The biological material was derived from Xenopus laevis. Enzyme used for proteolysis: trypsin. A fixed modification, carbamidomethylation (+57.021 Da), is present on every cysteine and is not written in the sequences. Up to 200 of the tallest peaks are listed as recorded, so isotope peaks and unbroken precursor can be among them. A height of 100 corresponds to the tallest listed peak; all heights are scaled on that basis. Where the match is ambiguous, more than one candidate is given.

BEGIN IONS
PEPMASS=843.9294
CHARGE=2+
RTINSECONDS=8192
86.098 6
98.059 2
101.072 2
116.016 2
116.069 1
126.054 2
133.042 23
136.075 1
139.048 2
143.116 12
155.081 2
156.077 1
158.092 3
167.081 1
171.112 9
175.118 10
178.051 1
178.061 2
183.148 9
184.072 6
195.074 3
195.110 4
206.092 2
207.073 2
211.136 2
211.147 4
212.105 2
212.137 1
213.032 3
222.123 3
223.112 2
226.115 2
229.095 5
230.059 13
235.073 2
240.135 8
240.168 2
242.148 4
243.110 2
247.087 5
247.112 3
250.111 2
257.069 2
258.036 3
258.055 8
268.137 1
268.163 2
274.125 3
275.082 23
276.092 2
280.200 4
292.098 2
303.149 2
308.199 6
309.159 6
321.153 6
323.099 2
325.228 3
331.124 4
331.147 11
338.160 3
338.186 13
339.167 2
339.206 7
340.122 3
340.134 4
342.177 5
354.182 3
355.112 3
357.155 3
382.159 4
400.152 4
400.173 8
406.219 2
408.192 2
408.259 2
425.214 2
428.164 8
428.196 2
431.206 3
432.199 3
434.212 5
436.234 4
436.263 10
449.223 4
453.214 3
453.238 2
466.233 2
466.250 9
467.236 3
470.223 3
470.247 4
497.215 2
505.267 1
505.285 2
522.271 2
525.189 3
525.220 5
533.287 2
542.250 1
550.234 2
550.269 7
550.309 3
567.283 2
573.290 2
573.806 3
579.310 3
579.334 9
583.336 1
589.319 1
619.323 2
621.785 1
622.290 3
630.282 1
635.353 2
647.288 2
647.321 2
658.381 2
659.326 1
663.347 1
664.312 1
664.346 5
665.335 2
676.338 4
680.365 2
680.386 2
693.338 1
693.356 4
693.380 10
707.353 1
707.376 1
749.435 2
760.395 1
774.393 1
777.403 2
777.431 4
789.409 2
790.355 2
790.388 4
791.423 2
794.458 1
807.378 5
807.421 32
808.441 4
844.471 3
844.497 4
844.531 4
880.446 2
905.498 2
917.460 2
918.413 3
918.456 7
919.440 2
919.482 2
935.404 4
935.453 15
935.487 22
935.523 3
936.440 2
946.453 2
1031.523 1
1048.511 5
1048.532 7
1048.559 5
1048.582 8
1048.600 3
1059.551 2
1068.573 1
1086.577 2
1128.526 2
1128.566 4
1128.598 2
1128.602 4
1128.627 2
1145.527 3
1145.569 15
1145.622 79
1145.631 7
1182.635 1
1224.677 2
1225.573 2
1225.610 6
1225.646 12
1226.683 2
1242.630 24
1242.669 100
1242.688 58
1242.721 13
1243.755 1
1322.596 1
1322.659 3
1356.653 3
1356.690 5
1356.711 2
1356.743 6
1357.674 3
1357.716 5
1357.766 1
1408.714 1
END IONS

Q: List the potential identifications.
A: GICNPPLQNNLQYR, 99%

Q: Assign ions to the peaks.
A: y10+ = 1242.669; y9+ = 1145.622; y6+ = 807.421; CN internal = 275.082; imm. C(cam) = 133.042; y7+ = 935.453; y2+ = 338.186; y10-NH3+ = 1225.646; a2+ = 143.116; b3+ = 331.147; y1+ = 175.118; PPLQ internal = 436.263; y5+ = 693.380; PL-CO internal = 183.148; b2+ = 171.112; y3+ = 466.250; y4+ = 579.334; b4-NH3+ = 428.164; PLQ internal = 339.206; y7-NH3+ = 918.456; y2-NH3+ = 321.153; imm. L/I = 86.098; PPL internal = 308.199; NPP internal = 309.159; PPLQNN internal = 664.346; NNL internal = 342.177; y8+ = 1048.559; b5-NH3+ = 525.220; CN-CO internal = 247.087; y11+ = 1356.690; NN internal = 229.095; y3-NH3+ = 449.223; y6-NH3+ = 790.388; y9-NH3+ = 1128.566; PL internal = 211.147; y5-NH3+ = 676.338; LQNN internal = 470.247; LQ internal = 242.148; PPLQN internal = 550.309; y1-NH3+ = 158.092; y11+ isotope = 1357.674; QNN internal = 357.155; IC internal = 274.125; b6-NH3+ = 622.290; NP internal = 212.105; y9++ = 573.290; imm. Q = 101.072; PLQNNL internal = 680.386; QN internal = 243.110; a3+ = 303.149; y7+ isotope = 936.440; b8+ = 880.446; y8-NH3+ = 1031.523; b5+ = 542.250; imm. Y = 136.075

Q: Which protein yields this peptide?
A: LOC398743 protein (upk3a.L, Q75W53), residues 136 to 149.

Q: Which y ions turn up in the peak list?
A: y1, y2, y3, y4, y5, y6, y7, y8, y9, y10 and y11.

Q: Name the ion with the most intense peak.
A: m/z 1242.669 = y10+; the last 10 residues (PPLQNNLQYR), charge 1+.

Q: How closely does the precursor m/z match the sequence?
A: The m/z should be 843.9227 in theory, so the error is +8.0 ppm.